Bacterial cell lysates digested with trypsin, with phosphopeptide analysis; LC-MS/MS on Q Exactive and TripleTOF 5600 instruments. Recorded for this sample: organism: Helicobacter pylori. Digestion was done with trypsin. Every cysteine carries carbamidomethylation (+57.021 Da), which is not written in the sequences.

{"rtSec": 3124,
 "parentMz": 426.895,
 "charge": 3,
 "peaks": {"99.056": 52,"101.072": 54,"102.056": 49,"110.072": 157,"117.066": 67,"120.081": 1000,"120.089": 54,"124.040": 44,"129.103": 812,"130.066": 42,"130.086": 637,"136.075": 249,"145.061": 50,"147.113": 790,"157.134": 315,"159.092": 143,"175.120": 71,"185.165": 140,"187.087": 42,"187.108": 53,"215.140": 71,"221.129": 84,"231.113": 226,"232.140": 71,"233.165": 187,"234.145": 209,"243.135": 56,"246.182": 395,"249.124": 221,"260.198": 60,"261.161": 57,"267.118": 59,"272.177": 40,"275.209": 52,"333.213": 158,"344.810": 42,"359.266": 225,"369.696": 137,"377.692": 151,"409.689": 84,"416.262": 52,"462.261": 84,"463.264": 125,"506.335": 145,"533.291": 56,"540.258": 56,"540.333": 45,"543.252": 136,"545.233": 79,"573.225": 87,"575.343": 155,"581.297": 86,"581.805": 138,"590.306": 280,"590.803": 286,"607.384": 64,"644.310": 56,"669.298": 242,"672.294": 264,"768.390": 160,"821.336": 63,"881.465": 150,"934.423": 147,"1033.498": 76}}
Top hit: VDRDGETFLVK
Conf.: secure
Formula: C56H91N15O19 | Cleavages seen: 7 of 10 | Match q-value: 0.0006 | Measured neutral mass: 1277.663 Da | Stretches of unproven order: D2-G5
What each peak is:
mz,ion
102.056,imm. E
120.081,imm. F
129.103,y(1)-H2O+
130.086,y(1)-NH3+
147.113,y(1)+
187.108,a(2)+
246.182,y(2)+
359.266,y(3)+
506.335,y(4)+
543.252,b(5)+
581.297,y(10)-H2O++
590.306,y(10)++
590.803,y(10)++ 13C
607.384,y(5)+
672.294,b(6)+
1033.498,b(9)+